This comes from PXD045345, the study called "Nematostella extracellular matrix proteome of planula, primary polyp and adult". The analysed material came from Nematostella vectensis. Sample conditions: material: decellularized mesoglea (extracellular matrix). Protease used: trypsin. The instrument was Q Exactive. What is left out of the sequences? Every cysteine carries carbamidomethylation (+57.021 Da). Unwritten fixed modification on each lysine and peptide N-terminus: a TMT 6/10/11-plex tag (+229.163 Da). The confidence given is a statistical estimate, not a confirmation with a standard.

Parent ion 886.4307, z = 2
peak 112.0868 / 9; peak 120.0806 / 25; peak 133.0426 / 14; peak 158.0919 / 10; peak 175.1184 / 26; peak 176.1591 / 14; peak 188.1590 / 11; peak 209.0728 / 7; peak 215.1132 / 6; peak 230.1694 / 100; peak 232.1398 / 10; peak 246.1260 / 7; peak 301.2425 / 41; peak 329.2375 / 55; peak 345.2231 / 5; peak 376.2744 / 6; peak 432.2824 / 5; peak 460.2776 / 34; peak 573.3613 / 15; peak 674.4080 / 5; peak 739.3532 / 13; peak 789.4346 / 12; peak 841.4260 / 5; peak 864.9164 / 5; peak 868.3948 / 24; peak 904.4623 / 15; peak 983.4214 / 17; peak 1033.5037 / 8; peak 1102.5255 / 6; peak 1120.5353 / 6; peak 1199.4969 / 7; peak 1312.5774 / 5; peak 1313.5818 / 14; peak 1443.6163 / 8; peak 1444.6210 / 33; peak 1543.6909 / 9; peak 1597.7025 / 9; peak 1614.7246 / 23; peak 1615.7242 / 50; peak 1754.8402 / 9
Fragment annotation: y1 (175.1184), y2 (232.1398), y3 (345.2231), y6 (739.3532), y7 (868.3948), y8 (983.4214), y10 (1199.4969), y11 (1312.5774), y12 (1443.6163), b1 (329.2375), b2 (460.2776), b3 (573.3613), b4 (674.4080), b5 (789.4346), b6 (904.4623), b7 (1033.5037), b8 (1120.5353), y1-NH3 (158.0919), y2-NH3 (215.1132), b8-H2O (1102.5255), a1 (301.2425), a2 (432.2824), R-NH3 immonium (112.0868), F immonium (120.0806), C(cam) immonium (133.0426), cleaved tag (230.1694)
Peptide call: VMLTDDESFCLGR
How sure: 0.99
Theoretical neutral mass: 1770.8483 Da
Mass error: -0.8 ppm
Share of listed intensity explained: 71%
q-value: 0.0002
Protein: Death domain-containing protein (NEMVEDRAFT_v1g237924, A7RFT1)
Location: 170-182
Organism: Nematostella vectensis